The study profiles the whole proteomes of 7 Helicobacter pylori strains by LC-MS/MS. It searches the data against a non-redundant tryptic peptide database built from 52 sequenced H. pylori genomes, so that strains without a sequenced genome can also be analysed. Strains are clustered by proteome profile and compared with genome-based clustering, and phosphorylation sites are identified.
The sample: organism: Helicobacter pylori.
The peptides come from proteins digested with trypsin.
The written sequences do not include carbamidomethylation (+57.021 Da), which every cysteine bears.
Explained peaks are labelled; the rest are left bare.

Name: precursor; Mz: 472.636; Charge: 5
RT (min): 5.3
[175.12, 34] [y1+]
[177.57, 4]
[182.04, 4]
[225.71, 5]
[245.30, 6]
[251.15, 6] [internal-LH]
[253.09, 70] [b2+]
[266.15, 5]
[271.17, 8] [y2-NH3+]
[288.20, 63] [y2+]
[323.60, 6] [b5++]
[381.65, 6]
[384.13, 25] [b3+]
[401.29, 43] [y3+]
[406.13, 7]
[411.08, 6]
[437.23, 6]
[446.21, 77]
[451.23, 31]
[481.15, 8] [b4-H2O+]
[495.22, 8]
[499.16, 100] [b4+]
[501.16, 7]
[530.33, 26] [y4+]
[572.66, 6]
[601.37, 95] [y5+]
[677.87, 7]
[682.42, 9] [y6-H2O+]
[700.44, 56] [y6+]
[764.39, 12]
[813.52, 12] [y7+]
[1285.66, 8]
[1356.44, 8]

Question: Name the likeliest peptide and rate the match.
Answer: DHMDM(+15.99)PSLHSLEHLVAEIIR (0.98)

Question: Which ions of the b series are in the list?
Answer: b2, b3, b4 and b5.

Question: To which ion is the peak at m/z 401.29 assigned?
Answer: The signal at m/z 401.29 is annotated y3+: the last 3 residues (IIR), charge 1+.

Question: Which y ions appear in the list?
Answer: y1, y2, y3, y4, y5, y6 and y7.